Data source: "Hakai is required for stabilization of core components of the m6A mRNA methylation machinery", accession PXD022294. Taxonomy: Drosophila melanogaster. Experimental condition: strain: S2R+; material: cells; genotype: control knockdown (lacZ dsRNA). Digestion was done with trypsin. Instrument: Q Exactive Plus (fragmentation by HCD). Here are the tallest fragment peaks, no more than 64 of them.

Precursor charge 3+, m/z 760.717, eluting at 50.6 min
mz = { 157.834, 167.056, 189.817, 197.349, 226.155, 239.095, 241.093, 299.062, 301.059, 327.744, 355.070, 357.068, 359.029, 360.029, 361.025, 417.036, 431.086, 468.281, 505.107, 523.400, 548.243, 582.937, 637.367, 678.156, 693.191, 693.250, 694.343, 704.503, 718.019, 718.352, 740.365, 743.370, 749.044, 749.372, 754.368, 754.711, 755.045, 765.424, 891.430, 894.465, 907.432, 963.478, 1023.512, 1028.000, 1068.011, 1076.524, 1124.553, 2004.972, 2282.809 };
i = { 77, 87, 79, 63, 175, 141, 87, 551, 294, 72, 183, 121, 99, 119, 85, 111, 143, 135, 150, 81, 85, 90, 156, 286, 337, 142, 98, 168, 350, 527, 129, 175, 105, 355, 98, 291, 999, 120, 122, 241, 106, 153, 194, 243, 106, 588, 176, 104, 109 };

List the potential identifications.
KPEIKTEENSTEEQTFNKK
Conf.: 99%

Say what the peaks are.
b2 226.155 | b4 468.281 | y5 637.367 | y18^3+ 718.019 | y18^3+ 13C 718.352 | p-18^3+ 754.711 | p-17^3+ 755.045 | y6 765.424 | y7 894.465 | y16^2+ 963.478 | y8 1023.512 | y17^2+ 1028.000 | y18-17^2+ 1068.011 | y18^2+ 1076.524 | y9 1124.553